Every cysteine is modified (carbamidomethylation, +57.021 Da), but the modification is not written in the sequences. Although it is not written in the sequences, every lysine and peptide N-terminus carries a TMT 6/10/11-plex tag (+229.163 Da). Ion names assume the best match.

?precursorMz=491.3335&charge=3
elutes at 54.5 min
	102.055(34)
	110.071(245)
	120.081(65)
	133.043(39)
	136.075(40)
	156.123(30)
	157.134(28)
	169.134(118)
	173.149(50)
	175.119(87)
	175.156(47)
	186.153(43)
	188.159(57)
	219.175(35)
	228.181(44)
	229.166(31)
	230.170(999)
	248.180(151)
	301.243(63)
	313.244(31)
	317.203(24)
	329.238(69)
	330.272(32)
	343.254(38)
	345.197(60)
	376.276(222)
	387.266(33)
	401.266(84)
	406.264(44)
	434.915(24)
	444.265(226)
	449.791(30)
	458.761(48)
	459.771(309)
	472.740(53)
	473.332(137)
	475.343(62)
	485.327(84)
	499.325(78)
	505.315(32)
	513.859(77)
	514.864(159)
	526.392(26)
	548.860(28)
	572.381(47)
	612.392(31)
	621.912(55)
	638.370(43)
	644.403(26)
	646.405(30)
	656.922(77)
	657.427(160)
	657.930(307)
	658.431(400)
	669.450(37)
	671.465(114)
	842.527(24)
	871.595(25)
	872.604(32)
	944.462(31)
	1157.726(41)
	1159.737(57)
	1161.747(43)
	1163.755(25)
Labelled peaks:
230.170: cleaved tag
301.243: a1
329.238: b1
376.276: y1
401.266: b3^2+
444.265: b2
449.791: b4^2+
475.343: y2
485.327: parent-H2O^3+
499.325: b5^2+
514.864: y5^2+
548.860: b6^2+
572.381: y6^2+
671.465: y4
Possible peptides:
- VDKPVVK - 99%
PTMs: only the fixed ones | Elemental formula: C60[13C]12H125N12[15N]3O16 | Calculated monoisotopic mass: 1470.9742 Da | Mass error: +3.0 ppm | Share of listed intensity explained: 39% | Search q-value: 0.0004 | Measured neutral mass: 1470.979 Da | Order not shown by the fragments: none

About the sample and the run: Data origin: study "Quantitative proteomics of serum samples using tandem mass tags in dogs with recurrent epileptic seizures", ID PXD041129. The biological material was derived from Canis lupus. Experimental condition: material: serum. Digestion protease: trypsin. The data come from Q Exactive.